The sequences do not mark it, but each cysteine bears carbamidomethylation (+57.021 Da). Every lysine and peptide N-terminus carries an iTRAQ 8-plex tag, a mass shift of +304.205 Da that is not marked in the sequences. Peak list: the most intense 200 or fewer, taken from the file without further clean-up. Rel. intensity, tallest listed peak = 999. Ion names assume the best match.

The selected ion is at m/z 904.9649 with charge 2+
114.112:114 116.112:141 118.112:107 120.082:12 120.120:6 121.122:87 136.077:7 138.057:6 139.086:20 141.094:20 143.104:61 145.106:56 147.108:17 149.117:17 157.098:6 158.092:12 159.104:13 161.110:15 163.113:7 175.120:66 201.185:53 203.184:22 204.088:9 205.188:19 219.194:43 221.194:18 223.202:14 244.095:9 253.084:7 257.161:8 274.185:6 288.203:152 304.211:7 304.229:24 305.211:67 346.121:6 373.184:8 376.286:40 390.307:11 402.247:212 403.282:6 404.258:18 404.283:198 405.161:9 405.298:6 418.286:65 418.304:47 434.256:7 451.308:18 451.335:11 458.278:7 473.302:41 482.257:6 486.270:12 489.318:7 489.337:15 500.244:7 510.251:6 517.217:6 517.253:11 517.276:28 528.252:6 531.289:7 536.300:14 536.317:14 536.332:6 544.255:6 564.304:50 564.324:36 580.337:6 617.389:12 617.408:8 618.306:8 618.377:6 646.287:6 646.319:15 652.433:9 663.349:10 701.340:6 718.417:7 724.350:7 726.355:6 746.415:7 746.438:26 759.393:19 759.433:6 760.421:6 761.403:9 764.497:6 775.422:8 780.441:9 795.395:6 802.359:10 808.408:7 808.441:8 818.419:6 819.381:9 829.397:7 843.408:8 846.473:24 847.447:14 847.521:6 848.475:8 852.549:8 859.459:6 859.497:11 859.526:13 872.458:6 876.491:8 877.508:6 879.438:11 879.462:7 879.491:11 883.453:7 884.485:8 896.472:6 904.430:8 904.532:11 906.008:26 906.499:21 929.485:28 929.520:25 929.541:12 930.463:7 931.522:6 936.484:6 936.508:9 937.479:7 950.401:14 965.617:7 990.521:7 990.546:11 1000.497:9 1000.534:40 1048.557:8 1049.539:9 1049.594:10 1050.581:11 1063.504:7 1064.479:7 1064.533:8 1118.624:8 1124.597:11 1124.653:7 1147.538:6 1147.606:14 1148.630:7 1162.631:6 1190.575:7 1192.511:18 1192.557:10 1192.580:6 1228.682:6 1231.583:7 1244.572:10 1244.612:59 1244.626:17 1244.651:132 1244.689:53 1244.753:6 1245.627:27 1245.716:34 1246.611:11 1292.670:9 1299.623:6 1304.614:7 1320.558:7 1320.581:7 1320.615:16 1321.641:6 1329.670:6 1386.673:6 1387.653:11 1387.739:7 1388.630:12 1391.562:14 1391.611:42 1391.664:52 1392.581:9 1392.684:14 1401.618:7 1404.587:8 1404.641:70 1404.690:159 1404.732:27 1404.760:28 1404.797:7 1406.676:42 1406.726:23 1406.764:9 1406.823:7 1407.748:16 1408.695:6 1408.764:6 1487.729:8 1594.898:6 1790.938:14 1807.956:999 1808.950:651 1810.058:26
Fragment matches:
mz,ion
175.120,y1
288.203,y2
531.289,y5
819.381,y7
950.401,y8
1063.504,y9
1192.557,y10
1320.615,y11
1391.664,y12
418.304,b1
489.337,b2
617.389,b3
746.438,b4
859.526,b5
990.546,b6
1118.624,b7
1406.726,b10
158.092,y1-NH3
802.359,y7-NH3
390.307,a1
896.472,p-NH3++
1808.950,p
114.112,tag reporter
116.112,tag reporter
118.112,tag reporter
120.120,tag reporter
121.122,tag reporter
Assignment: LAQELMQCGADLR, highly likely
PTMs: only the fixed ones
Molecular formula: C68[13C]7H129N22[15N]O24S2
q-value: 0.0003
From protein: Uridine phosphorylase 1 (UPP1, A0ABI7XSI2)
Protein positions: 225-237
Taxon: Felis catus
Precursor neutral mass: 1807.915 Da

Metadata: This one is from Felis catus. Protein digestion was performed with trypsin. The peptides were measured on TripleTOF 5600.